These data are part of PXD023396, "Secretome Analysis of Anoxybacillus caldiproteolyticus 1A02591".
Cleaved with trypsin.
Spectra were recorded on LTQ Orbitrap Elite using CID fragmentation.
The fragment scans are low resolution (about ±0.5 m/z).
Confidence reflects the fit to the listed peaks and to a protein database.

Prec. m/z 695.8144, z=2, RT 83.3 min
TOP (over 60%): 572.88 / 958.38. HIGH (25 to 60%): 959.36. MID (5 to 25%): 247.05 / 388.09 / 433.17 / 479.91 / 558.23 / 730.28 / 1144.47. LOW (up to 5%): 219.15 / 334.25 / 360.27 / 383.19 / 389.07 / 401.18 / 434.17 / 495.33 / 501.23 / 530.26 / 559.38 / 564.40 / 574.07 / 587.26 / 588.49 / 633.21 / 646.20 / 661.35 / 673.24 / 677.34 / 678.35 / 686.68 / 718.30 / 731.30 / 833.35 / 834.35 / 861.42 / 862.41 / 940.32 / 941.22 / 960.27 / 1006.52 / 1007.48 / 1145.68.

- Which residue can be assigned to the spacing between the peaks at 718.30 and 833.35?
  The match is aspartate (D): gap 115.05, residue mass 115.03.

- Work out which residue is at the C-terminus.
  Residue: arginine (R).

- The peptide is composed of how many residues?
  The peptide has 12 residues.

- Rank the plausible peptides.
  {"VFWPMGDGPNDR": "very strong, 99%"}

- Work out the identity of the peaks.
    501.23 y4
  558.23 y5
  673.24 y6
  730.28 y7
  861.42 y8
  958.38 y9
  479.91 y9^2
  1144.47 y10
  572.88 y10^2
  247.05 b2
  433.17 b3
  530.26 b4
  661.35 b5
  718.30 b6
  833.35 b7
  940.32 y9-H2O
  219.15 a2
  434.17 b3 M+1
  559.38 y5 M+1
  731.30 y7 M+1
  834.35 b7 M+1
  941.22 y9-H2O M+1
  959.36 y9 M+1

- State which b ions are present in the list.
  b2, b3, b4, b5, b6 and b7.

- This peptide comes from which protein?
  Voltage-dependent potassium channel beta subunit (HNR31_002910, A0A7W0BZZ3), residues 81 to 92.

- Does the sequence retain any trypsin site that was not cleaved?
  Count: 0.